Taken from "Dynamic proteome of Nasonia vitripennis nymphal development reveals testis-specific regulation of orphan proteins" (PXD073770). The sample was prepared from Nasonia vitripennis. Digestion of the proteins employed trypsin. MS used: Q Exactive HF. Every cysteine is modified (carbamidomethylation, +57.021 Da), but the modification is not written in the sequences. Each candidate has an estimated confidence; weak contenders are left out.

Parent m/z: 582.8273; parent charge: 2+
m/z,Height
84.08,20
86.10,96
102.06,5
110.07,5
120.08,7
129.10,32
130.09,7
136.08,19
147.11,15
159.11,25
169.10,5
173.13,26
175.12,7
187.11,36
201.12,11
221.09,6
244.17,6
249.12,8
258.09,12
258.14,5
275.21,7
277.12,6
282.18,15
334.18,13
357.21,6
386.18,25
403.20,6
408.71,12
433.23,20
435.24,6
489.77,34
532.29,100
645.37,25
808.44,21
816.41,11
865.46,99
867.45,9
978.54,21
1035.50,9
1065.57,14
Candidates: {"VSIGYLPCKK": "99%"}
Elemental formula: C53H89N13O14S | Calculated monoisotopic mass: 1163.6373 Da | Explained intensity: 89% | Backbone bonds with an ion: 9 of 9 | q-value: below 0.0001 | Protein: GTP cyclohydrolase 1 (100121765, A0A7M7TD10) | Organism: Nasonia vitripennis | Neutral mass: 1163.640 Da | Residues the ladder does not order: none
Peak labels:
532.29,y4
865.46,y7
86.10,Imm-L/I
187.11,b2
489.77,y8^2+
129.10,y1-H2O
173.13,SI-CO internal
386.18,PCK internal
159.11,a2
645.37,y5
808.44,y6
978.54,y8
433.23,y7^2+
84.08,Imm-K-NH3
136.08,Imm-Y
282.18,b3-H2O
147.11,y1
1065.57,y9
334.18,IGY internal
258.09,PC internal
201.12,SI internal
130.09,y1-NH3
275.21,y2
357.21,b4
435.24,y3
221.09,GY internal
169.10,b2-H2O
258.14,SIG internal